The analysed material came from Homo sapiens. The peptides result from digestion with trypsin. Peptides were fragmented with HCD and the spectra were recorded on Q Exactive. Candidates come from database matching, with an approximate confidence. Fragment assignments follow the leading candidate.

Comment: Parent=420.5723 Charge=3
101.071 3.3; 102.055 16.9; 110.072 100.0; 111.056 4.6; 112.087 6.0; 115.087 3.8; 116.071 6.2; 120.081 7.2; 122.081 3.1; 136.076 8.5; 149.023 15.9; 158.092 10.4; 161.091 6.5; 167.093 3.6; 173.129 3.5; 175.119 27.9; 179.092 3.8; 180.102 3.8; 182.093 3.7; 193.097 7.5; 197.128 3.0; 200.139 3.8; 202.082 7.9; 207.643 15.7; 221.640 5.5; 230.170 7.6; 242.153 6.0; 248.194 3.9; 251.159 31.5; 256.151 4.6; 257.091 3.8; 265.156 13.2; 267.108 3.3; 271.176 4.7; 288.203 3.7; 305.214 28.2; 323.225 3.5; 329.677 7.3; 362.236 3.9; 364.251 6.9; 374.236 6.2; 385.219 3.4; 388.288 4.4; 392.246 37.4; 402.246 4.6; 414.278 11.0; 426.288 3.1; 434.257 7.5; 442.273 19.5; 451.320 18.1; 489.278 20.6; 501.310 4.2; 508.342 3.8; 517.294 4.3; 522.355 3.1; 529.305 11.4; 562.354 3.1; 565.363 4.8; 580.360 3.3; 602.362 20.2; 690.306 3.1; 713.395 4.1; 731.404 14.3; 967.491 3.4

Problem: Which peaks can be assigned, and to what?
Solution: 175.119 -> y1+, 288.203 -> y2+, 402.246 -> y3+, 489.278 -> y4+, 602.362 -> y5+, 731.404 -> y6+, 392.246 -> b1+, 529.305 -> b2+, 265.156 -> b2++, 329.677 -> b3++, 158.092 -> y1-NH3+, 271.176 -> y2-NH3+, 385.219 -> y3-NH3+, 713.395 -> y6-H2O+, 256.151 -> b2-H2O++, 364.251 -> a1+, 501.310 -> a2+, 202.082 -> internal-SN, 267.108 -> internal-HE, 102.055 -> imm E, 110.072 -> imm H, 112.087 -> imm R-NH3, 305.214 -> cleaved tag

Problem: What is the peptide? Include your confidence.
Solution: (tmtpro)-SHELSNLR
Certainty: 99%

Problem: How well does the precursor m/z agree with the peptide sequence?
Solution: Calculated m/z: 420.5724; error: -0.3 ppm.

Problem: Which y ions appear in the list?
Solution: y1, y2, y3, y4, y5 and y6.